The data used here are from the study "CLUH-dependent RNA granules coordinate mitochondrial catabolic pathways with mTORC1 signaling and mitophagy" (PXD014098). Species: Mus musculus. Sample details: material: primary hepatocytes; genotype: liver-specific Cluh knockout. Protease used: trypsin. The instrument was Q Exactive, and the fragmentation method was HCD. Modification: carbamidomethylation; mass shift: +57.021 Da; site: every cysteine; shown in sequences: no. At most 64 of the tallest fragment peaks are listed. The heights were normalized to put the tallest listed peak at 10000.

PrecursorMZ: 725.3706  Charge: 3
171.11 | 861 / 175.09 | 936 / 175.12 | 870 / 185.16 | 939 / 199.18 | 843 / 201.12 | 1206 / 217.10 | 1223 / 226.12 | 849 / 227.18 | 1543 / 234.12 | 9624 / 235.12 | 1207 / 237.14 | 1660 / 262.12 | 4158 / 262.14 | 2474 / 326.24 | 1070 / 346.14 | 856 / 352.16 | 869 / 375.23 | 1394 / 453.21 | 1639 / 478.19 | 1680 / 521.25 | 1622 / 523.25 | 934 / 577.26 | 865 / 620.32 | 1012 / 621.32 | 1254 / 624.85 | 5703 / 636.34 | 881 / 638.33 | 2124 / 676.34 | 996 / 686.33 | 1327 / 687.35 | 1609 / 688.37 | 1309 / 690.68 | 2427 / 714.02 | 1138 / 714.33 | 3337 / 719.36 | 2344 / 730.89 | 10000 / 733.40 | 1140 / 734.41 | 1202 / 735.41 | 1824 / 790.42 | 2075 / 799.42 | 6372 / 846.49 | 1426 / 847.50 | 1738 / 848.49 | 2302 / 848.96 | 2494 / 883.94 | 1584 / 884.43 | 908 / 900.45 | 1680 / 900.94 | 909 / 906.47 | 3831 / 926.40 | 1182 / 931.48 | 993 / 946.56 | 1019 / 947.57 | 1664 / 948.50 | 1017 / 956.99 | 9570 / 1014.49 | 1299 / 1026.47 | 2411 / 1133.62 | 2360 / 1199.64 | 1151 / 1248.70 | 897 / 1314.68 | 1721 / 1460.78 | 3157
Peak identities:
int. LL-28	199.18
int. LL	227.18
a2	234.12
int. VH	237.14
b2	262.12
y2	262.14
b3-17	346.14
int. DVH	352.16
y3	375.23
b4	478.19
b5	577.26
y11^2	624.85
y17^3	638.33
a6	686.33
b6	714.33
prec-18^3	719.36
y13^2	730.89
y14-18^2	790.42
y14^2	799.42
y15^2	848.96
b16^2	900.45
y16^2	906.47
b8	926.40
b17^2	956.99
b18^2	1014.49
y11	1248.70
y13	1460.78
Rank 1: NFTDVHPDYGARIQ(+0.98)ALLDK
Match confidence: highly likely, 90%
PTMs: deamidation on Q14; Formula: C97H148N26O31; Error: +4.4 ppm; Matched intensity: 63%; Bonds covered: 9 of 18; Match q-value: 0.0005; Taxon: Mus musculus; Neutral mass: 2173.090 Da